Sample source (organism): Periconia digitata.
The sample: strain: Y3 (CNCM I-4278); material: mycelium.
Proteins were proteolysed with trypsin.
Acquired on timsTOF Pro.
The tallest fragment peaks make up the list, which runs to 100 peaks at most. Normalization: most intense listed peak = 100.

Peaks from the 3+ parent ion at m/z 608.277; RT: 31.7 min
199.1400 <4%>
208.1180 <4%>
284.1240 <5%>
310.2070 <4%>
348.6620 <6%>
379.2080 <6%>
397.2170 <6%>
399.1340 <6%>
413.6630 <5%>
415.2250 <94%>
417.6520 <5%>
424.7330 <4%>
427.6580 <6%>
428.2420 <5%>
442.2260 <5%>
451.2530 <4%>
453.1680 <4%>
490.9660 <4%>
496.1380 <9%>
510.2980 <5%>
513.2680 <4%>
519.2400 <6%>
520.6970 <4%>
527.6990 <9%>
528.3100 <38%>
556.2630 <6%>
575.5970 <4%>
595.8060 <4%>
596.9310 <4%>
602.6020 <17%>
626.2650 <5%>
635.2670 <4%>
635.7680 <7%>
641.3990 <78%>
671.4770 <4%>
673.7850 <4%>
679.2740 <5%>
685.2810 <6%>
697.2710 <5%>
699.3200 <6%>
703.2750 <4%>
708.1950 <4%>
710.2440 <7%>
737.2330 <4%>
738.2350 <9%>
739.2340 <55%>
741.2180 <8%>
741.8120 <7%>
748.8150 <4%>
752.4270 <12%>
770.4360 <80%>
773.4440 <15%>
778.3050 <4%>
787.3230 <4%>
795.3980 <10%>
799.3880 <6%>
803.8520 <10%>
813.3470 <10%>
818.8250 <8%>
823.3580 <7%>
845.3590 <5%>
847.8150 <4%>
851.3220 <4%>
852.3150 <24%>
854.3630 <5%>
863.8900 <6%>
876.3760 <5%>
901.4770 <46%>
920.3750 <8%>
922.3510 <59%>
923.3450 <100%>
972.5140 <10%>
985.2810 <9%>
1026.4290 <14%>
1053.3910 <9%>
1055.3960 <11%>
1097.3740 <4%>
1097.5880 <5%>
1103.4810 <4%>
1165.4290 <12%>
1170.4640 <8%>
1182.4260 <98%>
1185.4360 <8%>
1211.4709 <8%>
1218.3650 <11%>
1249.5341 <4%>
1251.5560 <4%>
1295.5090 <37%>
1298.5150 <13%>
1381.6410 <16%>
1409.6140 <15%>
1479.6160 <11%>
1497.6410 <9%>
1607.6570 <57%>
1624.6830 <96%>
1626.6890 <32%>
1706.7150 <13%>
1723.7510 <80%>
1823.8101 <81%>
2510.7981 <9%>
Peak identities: 415.2250 = y4 | 208.1180 = y4(2+) | 528.3100 = y5 +I | 641.3990 = y6 +I | 770.4360 = y7 +E | 901.4770 = y8 +M | 451.2530 = y8(2+) | 972.5140 = y9 +A | 1624.6830 = y14 | 1723.7510 = y15 +V | 442.2260 = b4 | 556.2630 = b5 +N | 738.2350 = b6 +E(+52.91) | 851.3220 = b7 +L | 922.3510 = b8 +A | 1053.3910 = b9 +M | 1182.4260 = b10 +E | 1295.5090 = b11 +I | 397.2170 = y4-H2O | 752.4270 = y7-H2O | 1249.5341 = y11-H2O | 1607.6570 = y14-NH3 | 803.8520 = y14-H2O(2+) | 1706.7150 = y15-NH3 | 602.6020 = prec-NH3(3+)
Leading candidate: VVENNELAMEIIPNGK and an iron(III) ion in place of three protons (+52.911 Da), position not fixed by the fragments
Estimated confidence: 90%
Competing matches: nothing close
Protein match: UTP--glucose-1-phosphate uridylyltransferase (PDIGIT_LOCUS7501, A0A9W4UDY4)